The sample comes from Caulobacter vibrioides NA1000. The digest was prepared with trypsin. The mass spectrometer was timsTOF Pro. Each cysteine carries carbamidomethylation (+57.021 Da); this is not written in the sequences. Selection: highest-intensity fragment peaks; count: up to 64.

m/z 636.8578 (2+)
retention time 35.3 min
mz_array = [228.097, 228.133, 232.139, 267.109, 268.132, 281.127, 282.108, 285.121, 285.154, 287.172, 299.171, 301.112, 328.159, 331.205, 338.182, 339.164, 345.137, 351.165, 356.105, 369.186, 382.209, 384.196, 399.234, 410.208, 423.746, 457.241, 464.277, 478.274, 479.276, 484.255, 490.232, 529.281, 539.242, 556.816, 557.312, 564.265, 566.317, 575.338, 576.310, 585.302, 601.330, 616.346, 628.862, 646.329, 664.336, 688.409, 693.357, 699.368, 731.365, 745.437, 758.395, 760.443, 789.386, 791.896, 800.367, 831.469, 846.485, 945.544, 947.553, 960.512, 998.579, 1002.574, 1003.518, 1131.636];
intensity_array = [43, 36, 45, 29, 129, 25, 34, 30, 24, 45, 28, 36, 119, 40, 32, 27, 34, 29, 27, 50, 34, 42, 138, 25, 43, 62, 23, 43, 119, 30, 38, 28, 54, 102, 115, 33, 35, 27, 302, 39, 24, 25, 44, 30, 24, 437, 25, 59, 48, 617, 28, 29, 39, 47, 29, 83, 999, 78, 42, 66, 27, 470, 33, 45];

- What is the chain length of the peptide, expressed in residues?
  Length: 13 residues.

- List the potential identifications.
  AAQGVTGPLFVGR (confidence 0.99)

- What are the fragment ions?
  232.139: y2; 285.154: QGV internal; 328.159: b4; 331.205: y3; 410.208: b5-NH3; 423.746: y8^2+; 464.277: y9-H2O^2+; 478.274: y4; 556.816: y11-H2O^2+; 557.312: y11-NH3^2+; 585.302: b7; 601.330: y12^2+; 664.336: b8-H2O; 688.409: y6; 745.437: y7; 846.485: y8; 945.544: y9; 1002.574: y10
Likely also present: GTGVEAAIPGAFGK [z=2] - 576.310: y6; 699.368: b8; 831.469: y9; 960.512: y10